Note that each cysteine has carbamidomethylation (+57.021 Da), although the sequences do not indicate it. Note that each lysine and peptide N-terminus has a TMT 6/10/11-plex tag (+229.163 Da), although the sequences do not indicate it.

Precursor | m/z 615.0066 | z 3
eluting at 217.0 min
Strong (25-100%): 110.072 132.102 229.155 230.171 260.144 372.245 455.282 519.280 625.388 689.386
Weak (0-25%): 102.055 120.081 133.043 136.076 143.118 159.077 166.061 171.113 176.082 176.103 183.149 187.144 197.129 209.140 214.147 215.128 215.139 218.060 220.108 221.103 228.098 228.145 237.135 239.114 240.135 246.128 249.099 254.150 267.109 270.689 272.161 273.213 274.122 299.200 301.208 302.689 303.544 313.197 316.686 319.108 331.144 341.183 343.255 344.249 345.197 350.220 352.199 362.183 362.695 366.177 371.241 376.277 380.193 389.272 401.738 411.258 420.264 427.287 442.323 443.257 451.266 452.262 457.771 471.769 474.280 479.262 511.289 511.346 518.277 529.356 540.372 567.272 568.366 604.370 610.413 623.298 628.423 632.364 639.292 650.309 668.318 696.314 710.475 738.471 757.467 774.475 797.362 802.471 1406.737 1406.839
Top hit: AAM(+15.99)LGITGCLVHEIL (0.50) / AAM(+15.99)LGITGCLVHELL (0.50)
The sequence fits with Ile and with Leu.
Measured neutral mass: 1841.998 Da
Matched peaks (first sequence): y1 = 132.102, y4 = 511.289, b1 = 301.208, b2 = 372.245, b3 = 519.280, b4 = 632.364, b5 = 689.386, b6 = 802.471, b3-64 = 455.282, b4-64 = 568.366, b5-64 = 625.388, b6-64 = 738.471, a1 = 273.213, a2 = 344.249, a4 = 604.370, a6 = 774.475, int. GIT-18 = 254.150, int. GIT = 272.161, int. TGC = 319.108, int. GCL = 331.144, int. LVH = 350.220, int. HEI-18 = 362.183, int. VHE = 366.177, int. HEI = 380.193, int. LVHE = 479.262, E immonium = 102.055, H immonium = 110.072, C(cam) immonium = 133.043, cleaved tag = 230.171

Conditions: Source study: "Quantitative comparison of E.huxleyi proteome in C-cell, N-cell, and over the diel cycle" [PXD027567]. The material is from Emiliania huxleyi. Cleavage enzyme: trypsin. The instrument was Q Exactive HF, and the fragmentation method was HCD.